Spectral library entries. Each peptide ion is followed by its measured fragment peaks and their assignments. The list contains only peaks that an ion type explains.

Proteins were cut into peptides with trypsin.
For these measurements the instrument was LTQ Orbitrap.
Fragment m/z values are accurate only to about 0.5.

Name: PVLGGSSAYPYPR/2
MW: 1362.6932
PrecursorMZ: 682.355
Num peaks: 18
272.3 8 y2+
310.2 5 b3+
493.5 4 b6-H2O+
532.3 62 y4+
584.4 22 y11++
669.4 23 b8+
670.3 6 b8+ 13C
673.2 100 precursor-H2O++
695.4 38 y5+
766.5 15 y6+
814.5 17 b9-H2O+
832.6 24 b9+
853.5 23 y7+
940.6 6 y8+
997.5 19 y9+
1054.7 40 y10+
1092.7 11 b11+
1167.5 53 y11+
P(correct): 0.99